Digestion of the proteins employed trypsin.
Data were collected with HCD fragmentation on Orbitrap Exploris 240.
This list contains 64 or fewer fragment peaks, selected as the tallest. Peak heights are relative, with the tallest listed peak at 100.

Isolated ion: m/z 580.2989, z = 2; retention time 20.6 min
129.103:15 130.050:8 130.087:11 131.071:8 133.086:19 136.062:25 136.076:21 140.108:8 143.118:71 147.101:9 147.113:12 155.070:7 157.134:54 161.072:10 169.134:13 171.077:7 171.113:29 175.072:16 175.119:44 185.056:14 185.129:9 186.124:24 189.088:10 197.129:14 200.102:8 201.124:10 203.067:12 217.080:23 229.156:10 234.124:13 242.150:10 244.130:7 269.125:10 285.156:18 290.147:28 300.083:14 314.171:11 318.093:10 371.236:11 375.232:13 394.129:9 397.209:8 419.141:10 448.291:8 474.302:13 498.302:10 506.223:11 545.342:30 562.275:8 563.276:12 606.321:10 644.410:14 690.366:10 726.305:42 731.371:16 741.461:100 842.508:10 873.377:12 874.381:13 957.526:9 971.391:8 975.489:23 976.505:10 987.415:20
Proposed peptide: DSDTPVAVISR
Confidence: fairly confident, 90%
Mods: none
Molecular formula: C48H82N14O19
Monoisotopic mass: 1158.5881 Da
Error: -4.2 ppm
Matched intensity: 29%
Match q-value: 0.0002
Observed mass: 1158.583 Da
Peak assignments:
741.46 → y7
175.12 → y1
545.34 → y5
175.07 → a2
300.08 → b3-H2O
644.41 → y6
185.06 → b2-H2O
375.23 → y3
474.30 → y4
203.07 → b2
371.24 → y7²⁺
842.51 → y8
318.09 → b3
419.14 → b4
957.53 → y9
Probable second peptide in the scan: AVNFGYTDDR [z=2] - b2 171.11, b3 285.16, y2 290.15, y4 506.22, y6 726.31, y7 873.38, y8 987.42